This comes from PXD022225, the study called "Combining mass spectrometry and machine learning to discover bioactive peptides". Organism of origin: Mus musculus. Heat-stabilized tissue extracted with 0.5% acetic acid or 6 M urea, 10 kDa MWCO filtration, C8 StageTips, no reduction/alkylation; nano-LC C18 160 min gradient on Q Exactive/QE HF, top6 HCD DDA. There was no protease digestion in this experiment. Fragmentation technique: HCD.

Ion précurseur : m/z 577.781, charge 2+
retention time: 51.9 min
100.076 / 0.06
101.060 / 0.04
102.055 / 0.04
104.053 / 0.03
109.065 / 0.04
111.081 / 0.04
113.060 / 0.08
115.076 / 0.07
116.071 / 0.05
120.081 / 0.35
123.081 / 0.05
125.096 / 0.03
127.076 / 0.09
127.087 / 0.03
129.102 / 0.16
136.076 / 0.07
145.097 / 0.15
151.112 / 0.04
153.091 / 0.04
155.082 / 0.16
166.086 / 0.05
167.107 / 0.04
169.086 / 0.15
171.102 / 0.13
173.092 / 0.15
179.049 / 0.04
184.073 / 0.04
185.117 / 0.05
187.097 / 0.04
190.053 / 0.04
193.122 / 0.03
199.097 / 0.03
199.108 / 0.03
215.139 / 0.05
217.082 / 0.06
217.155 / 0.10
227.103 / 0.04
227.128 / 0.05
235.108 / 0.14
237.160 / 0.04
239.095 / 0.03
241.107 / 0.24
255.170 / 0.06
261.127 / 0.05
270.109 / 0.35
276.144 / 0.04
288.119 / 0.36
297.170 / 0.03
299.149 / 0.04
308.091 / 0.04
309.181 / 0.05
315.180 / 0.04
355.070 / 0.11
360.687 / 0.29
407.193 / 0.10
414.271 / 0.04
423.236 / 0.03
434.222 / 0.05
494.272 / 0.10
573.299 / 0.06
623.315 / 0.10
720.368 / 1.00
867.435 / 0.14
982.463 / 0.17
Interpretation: ATDFPEATRF, 0.99
Modified residues: none; Molecular formula: C52H75N13O17; Theoretical neutral mass: 1153.5404 Da; Bonds covered: 7 of 9; Source protein: Potassium voltage-gated channel subfamily B member 1 (Kcnb1, Q03717); Species: Mus musculus; Neutral mass: 1153.547 Da; Order taken from the database: A1-T2, T8-R9
Fragment matches:
y1: 166.086
y3: 423.236
y4: 494.272
y5: 623.315
y6: 720.368
y6 2+: 360.687
y7: 867.435
y7 2+: 434.222
y8: 982.463
b2: 173.092
b3: 288.119
b2-H2O: 155.082
b3-H2O: 270.109
a2: 145.097
PE-CO internal: 199.108
TD internal: 217.082
PE internal: 227.103
imm(E): 102.055
imm(F): 120.081